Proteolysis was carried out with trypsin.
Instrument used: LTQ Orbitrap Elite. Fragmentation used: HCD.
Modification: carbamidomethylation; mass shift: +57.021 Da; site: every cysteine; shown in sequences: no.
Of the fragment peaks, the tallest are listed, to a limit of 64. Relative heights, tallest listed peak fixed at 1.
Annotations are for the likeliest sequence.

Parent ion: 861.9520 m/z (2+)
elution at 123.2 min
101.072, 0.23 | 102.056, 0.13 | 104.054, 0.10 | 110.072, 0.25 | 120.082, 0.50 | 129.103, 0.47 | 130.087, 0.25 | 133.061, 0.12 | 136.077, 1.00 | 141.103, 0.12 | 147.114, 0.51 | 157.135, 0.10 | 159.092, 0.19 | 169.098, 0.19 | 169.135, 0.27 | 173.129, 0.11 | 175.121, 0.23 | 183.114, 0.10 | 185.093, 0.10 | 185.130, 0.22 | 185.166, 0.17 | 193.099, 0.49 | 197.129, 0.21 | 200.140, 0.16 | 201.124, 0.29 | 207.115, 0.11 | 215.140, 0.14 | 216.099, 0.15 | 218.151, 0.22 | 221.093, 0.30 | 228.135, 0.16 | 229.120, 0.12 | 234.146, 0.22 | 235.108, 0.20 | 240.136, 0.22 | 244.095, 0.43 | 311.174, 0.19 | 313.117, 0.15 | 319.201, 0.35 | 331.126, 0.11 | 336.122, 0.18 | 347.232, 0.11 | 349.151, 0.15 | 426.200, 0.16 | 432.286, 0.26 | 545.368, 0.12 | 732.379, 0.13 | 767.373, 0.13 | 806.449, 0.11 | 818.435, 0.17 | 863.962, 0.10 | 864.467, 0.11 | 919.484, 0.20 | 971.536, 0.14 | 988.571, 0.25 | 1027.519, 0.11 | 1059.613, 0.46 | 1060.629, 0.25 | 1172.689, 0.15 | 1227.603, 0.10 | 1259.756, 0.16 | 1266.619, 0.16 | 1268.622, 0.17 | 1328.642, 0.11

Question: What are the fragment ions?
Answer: 147.114: y1 | 218.151: y2 | 319.201: y3 | 432.286: y4 | 545.368: y5 | 988.571: y9 | 1059.613: y10 | 1172.689: y11 | 221.093: b2 | 336.122: b3 | 129.103: y1-H2O | 130.087: y1-NH3 | 200.140: y2-H2O | 201.124: y2-NH3 | 971.536: y9-NH3 | 193.099: a2 | 313.117: int DQS-H2O | 331.126: int DQS | 101.072: imm(Q) | 136.077: imm(Y)

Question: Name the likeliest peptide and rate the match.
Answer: GYDQSLAQSLDIITAK, 0.99

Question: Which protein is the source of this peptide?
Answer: Aminopeptidase 2 (APE2, Q59KZ1), residues 887 to 902.

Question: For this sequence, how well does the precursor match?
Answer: We calculate m/z 861.9491, so the error is +3.4 ppm.